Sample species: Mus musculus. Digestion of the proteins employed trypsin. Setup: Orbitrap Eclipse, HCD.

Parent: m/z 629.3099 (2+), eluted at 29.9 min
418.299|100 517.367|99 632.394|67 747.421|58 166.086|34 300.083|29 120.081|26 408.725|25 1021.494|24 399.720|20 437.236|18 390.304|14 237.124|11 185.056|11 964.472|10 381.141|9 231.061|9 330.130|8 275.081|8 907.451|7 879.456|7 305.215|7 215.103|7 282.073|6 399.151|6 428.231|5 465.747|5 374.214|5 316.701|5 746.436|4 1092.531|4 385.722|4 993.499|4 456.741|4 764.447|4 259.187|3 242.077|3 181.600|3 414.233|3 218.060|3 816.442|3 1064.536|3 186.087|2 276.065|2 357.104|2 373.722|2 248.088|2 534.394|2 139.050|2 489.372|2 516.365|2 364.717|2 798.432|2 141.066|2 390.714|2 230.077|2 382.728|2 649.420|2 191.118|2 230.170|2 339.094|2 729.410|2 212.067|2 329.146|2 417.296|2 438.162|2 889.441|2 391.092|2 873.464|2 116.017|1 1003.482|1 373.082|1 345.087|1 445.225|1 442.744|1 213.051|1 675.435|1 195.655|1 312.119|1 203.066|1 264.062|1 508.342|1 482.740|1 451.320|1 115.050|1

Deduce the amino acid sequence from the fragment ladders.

Precursor neutral mass is 1256.605 Da (m/z 629.3099, charge state 2+).

b-ion series, N-terminus onward, starting at 1.007 (a proton):
b1 418.299: +417.292 = L/I with the terminal +304.21
b2 517.367: +99.068 = V
b3 632.394: +115.027 = D
b4 747.421: +115.027 = D
b5 907.451: +160.030 = C(+57.02)
b6 964.472: +57.021 = G
b7 1021.494: +57.022 = G
b8 1092.531: +71.037 = A
Last b -> MH+ - H2O (whole peptide): 147.07 = F

The peptide that matches is (+304.21)-IVDDC(+57.02)GGAF, with a calculated mass of 1256.603 Da. These steps cannot tell L from I.

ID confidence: confident, 99%
Matched peaks:
m/z 115.050: GG internal
m/z 120.081: imm F
m/z 166.086: y1
m/z 186.087: GGA internal
m/z 203.066: DD-CO internal
m/z 215.103: VD internal
m/z 218.060: C(+57.02)G internal
m/z 231.061: DD internal
m/z 237.124: y2
m/z 275.081: C(+57.02)GG internal
m/z 276.065: DC(+57.02) internal
m/z 305.215: intact tag
m/z 330.130: VDD internal
m/z 390.304: a1
m/z 391.092: DDC(+57.02) internal
m/z 418.299: b1
m/z 489.372: a2
m/z 517.367: b2
m/z 632.394: b3
m/z 729.410: b4-H2O
m/z 747.421: b4
m/z 879.456: a5
m/z 889.441: b5-H2O
m/z 907.451: b5
m/z 964.472: b6
m/z 993.499: a7
m/z 1003.482: b7-H2O
m/z 1021.494: b7
m/z 1064.536: a8
m/z 1092.531: b8